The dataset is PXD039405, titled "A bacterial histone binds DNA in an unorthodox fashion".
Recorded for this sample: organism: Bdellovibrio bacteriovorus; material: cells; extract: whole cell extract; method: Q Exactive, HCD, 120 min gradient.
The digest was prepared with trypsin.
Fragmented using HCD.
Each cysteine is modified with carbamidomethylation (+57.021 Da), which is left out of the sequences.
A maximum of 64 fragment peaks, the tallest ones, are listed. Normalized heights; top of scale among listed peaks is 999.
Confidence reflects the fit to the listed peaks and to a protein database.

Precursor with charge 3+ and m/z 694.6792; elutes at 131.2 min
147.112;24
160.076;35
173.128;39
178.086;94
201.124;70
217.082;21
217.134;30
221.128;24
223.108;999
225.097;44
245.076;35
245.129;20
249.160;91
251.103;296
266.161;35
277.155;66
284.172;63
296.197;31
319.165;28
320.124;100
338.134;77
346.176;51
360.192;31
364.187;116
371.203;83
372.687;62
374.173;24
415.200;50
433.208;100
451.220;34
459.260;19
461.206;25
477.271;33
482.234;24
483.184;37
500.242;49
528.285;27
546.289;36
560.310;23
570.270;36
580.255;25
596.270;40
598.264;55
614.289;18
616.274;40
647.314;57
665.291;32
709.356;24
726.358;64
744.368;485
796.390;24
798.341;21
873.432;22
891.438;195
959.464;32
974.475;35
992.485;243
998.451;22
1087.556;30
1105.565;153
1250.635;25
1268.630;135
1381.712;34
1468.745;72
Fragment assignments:
147.112,y1 +K
284.172,y2 +H
371.203,y3 +S
500.242,y4 +E
647.314,y5 +F
744.368,y6 +P
372.687,y6 2+
891.438,y7 +F
992.485,y8 +T
1105.565,y9 +L
1268.630,y10 +Y
1381.712,y11 +L
1468.745,y12 +S
251.103,b2 +SY
338.134,b3 +S
266.161,y2-H2O
482.234,y4-H2O
726.358,y6-H2O
873.432,y7-H2O
974.475,y8-H2O
1087.556,y9-H2O
320.124,b3-H2O
483.184,b4-H2O
596.270,b5-H2O
796.390,b7-H2O
223.108,a2
173.128,internal-IS-CO
201.124,internal-IS
217.082,internal-ES
217.134,internal-FP-CO
225.097,internal-SH
245.129,internal-FP
249.160,internal-YI-CO
277.155,internal-YI
346.176,internal-TFP
364.187,internal-SYI
374.173,internal-PFE
451.220,internal-SYIS
459.260,internal-LTFP
461.206,internal-PFES
477.271,internal-YISL
598.264,internal-PFESH
What it could be:
* SYSYISLYLTFPFESHK [0.99]
Modified residues: none
Share of listed intensity explained: 84%
Bond coverage: 14 of 16
From protein: Transporter (B9G79_10295, A0A1Z3N8Y2)
Residues: 184-200
Organism: Bdellovibrio bacteriovorus
Observed mass: 2081.016 Da
Order taken from the database: S1-Y2, Y4-I5